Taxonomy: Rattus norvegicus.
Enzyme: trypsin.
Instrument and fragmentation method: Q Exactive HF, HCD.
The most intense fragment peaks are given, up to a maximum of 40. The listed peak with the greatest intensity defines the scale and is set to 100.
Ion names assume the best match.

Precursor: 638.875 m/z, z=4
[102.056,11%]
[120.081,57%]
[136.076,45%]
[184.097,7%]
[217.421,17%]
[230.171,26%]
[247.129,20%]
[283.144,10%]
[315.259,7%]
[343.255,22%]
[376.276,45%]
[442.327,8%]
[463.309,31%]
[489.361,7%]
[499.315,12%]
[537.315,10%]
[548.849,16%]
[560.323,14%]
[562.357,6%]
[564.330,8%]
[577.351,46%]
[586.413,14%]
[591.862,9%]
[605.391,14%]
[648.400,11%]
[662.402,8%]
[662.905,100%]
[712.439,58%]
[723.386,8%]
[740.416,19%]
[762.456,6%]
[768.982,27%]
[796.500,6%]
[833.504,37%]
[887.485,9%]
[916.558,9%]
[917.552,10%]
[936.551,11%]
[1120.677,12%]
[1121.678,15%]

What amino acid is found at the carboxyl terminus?
It is lysine (K).

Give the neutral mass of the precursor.
2551.471 Da, obtained as 4 × (m/z − 1.00728).

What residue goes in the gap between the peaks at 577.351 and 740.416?
Observed difference: 163.065. Matching residue: tyrosine (Y). Residue mass: 163.063.

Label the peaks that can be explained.
376.28,y1 +K[+229.1629]
463.31,y2 +S
577.35,y3 +N
740.42,y4 +Y
887.49,y5 +F
499.32,b5++
548.85,b6++ +V
605.39,b7++ +L
662.91,b8++ +D
712.44,b9++ +V
768.98,b10++ +L
833.50,b11++ +E
560.32,y3-NH3
723.39,y4-NH3
102.06,immonium E
120.08,immonium F
136.08,immonium Y
230.17,cleaved tag

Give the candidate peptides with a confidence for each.
[+229.1629]-K[+229.1629]NPQAVLDVLEFYNSK[+229.1629] [near certain]

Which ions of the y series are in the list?
y1, y2, y3, y4 and y5.

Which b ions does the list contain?
b5, b6, b7, b8, b9, b10 and b11.

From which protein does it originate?
Serine/threonine-protein kinase PAK 1 (Pak1, P35465), residues 119 to 134.

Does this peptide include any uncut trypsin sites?
The count is 1, after K1.